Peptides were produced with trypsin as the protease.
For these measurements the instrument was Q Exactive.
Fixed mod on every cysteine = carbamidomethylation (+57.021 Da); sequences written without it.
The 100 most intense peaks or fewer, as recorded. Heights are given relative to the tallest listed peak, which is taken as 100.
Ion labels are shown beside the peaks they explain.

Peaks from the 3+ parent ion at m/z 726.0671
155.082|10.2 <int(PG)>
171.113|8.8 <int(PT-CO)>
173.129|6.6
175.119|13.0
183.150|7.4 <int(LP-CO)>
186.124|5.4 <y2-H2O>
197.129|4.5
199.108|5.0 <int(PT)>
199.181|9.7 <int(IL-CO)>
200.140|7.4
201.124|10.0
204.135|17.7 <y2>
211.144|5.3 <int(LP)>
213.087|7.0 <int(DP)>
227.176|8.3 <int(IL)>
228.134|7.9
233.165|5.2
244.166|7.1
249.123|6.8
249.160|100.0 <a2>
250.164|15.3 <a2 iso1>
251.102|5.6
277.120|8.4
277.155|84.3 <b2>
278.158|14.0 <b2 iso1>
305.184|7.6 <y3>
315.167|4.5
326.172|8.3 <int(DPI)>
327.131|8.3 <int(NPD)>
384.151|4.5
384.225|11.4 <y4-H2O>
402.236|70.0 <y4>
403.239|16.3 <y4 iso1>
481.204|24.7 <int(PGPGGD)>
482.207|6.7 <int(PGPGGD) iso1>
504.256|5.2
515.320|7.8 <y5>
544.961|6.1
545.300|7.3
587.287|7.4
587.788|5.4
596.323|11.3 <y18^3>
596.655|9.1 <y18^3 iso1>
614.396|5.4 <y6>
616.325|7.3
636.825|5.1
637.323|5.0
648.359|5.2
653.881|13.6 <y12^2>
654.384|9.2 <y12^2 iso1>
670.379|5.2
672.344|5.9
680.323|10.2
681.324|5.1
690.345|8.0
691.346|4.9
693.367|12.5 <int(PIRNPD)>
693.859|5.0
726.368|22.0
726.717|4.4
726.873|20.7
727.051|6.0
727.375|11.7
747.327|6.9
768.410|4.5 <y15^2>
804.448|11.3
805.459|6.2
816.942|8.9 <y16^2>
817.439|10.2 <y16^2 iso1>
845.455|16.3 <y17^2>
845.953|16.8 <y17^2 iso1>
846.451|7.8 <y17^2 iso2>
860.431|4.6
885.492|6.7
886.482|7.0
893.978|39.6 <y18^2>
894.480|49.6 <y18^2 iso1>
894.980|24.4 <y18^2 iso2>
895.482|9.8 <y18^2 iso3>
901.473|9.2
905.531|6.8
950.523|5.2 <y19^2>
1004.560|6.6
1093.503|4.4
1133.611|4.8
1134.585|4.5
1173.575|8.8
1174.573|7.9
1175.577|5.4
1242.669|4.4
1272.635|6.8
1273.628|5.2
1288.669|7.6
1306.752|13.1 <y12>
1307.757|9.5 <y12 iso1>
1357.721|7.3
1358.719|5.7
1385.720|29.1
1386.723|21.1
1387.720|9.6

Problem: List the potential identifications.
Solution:
- YILPGPGGDPIRNPDVLPTGK (firm, 99%)